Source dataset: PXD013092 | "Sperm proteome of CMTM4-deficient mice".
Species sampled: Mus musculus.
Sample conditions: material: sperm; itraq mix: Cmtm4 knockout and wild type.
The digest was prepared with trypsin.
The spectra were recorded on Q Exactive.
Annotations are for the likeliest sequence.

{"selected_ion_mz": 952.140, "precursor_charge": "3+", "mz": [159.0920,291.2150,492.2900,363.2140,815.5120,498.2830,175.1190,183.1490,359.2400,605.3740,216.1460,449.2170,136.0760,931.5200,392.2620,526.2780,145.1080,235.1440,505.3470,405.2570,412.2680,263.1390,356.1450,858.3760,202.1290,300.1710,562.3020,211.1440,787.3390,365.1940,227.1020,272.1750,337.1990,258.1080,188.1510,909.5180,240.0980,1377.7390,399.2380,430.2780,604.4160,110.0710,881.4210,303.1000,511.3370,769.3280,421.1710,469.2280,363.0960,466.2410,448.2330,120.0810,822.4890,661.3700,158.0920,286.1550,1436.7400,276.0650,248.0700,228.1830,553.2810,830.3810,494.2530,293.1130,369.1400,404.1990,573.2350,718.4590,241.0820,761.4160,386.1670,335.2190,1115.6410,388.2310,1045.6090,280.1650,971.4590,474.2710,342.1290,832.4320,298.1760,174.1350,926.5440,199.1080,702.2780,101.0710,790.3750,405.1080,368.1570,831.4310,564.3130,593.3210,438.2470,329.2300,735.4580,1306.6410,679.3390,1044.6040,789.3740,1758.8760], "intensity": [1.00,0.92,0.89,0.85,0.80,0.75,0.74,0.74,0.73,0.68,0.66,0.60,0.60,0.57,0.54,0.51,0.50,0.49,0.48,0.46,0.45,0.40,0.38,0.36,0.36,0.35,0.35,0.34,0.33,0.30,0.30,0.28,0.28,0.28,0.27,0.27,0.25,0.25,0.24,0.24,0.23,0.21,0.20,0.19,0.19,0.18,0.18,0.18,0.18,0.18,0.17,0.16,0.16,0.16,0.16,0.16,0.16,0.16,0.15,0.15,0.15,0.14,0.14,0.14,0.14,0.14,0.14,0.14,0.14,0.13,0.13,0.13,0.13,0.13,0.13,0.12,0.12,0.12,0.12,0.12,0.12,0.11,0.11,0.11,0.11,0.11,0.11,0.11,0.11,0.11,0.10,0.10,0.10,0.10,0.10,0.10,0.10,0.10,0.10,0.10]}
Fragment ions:
101.0710 → imm(Q)
136.0760 → imm(Y)
145.1080 → intact tag
159.0920 → imm(W)
235.1440 → a_2
263.1390 → b_2
280.1650 → int(PLS-H2O)
291.2150 → y_1
298.1760 → int(PLS)
342.1290 → int(DEP)
363.0960 → int(SC[Carbamidomethyl]D)
368.1570 → int(QEQ-H2O)
386.1670 → int(QEQ)
388.2310 → y_2-NH3
399.2380 → int(VWL)
405.1080 → int(C[Carbamidomethyl]DE)
405.2570 → y_2
421.1710 → int(YEQ)
449.2170 → b_3
492.2900 → y_3
562.3020 → b_4
573.2350 → int(PLSC[Carbamidomethyl]D)
605.3740 → y_4
661.3700 → b_5
702.2780 → int(PLSC[Carbamidomethyl]DE)
718.4590 → y_5
815.5120 → y_6
926.5440 → y_7-H2O
1306.6410 → y_10
Match: YVWLVYEQEQPLSC[Carbamidomethyl]DEPILSNK[iTRAQ4plex]
Estimated confidence: 99%
Lower-ranked matches: n/a
Mods: carbamidomethylation on C14 and an iTRAQ 4-plex tag on K22 | Monoisotopic mass: 2853.4017 Da | Explained intensity: 36% | Bonds covered: 11 of 21 | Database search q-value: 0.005 | From protein: Phosphatidylethanolamine-binding protein 1 (Pebp1, P70296) | Protein positions: 120-141 | Order not fixed by the main ion series: Y1-V2, Y6-L12, S13-E16